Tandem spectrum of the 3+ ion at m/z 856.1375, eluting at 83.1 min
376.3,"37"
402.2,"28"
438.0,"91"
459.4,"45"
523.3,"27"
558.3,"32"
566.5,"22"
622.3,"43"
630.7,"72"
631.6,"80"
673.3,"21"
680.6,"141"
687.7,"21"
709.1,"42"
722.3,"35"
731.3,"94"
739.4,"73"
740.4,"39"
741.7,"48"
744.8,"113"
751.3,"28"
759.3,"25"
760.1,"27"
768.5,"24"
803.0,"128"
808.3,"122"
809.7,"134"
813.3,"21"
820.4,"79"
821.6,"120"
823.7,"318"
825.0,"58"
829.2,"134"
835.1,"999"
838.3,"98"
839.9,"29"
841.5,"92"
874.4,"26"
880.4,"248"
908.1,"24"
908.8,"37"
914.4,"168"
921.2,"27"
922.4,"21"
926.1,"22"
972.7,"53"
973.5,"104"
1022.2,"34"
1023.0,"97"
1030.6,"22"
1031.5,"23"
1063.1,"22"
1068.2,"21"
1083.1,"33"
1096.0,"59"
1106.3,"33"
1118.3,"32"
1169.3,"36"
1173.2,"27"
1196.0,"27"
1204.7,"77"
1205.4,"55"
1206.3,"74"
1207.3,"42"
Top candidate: [TMT6plex]-GDK[TMT6plex]DGSLEVTGQLGEVM[Oxidation]K[TMT6plex] - almost certain
Modified residues: a TMT 6/10/11-plex tag on the N-terminus, a TMT 6/10/11-plex tag on K3, oxidation on M17 and a TMT 6/10/11-plex tag on K18
Molecular formula: C101[13C]12H191N24[15N]3O37S
Explained intensity: 35%
Backbone bonds with an ion: 9 of 17
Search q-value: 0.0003
Protein: Lon protease homolog, mitochondrial (LONP1, P36776)
Assigned peaks:
- y2, 523.3
- y3, 622.3
- y4, 751.3
- y5, 808.3
- y16++, 1083.1
- b2, 402.2
- b4, 874.4
- b4++, 438.0
- b9++, 680.6
- b12++, 823.7
- b13++, 880.4
- b15++, 973.5
- b16++, 1023.0
- b17++, 1096.0
- y13-H2O++, 809.7
- b5-NH3, 914.4
- y14-H2O++ or y14-NH3++, 838.3

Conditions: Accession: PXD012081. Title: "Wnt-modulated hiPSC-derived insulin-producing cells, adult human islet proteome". organism=Homo sapiens. Sample conditions: run type: fraction series; material: hiPSC-derived pancreatic endocrine cells and adult pancreatic islets (mixed in TMT pool); extract: basic pH reversed-phase peptide fraction. Proteolytic enzyme: trypsin. Run on Orbitrap Fusion, fragmented with CID. Fragment masses are of low resolution, good to about 0.5 m/z.